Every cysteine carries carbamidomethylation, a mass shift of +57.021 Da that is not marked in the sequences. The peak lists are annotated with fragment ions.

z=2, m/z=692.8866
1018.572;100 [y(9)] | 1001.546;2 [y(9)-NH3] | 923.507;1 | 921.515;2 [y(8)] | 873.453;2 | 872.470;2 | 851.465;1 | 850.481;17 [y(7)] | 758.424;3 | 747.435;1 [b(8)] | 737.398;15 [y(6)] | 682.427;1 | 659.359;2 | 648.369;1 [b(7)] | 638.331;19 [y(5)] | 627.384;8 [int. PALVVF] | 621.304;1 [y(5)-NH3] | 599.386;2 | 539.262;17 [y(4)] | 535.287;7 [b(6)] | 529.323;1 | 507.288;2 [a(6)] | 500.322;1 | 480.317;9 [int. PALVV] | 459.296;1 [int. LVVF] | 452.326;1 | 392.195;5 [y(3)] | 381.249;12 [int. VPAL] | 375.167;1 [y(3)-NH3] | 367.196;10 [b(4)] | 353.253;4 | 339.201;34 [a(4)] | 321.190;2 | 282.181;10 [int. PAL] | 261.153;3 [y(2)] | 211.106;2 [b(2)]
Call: [Gln->pyro-Glu]-QVGVPALVVFMNK [0.99]
Modifications: cyclisation to pyroglutamate on the N-terminus | Theoretical neutral mass: 1383.7584 Da | Precursor mass error: +0.1 ppm | Organism: Caulobacter vibrioides | Order not fixed by the main ion series: Q1-V2, G3-V4, N12-K13

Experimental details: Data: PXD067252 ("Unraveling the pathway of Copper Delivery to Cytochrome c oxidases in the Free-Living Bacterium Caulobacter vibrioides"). Organism(s): Caulobacter vibrioides NA1000. Peptides were produced with trypsin as the protease. Instrument for these spectra: timsTOF Pro.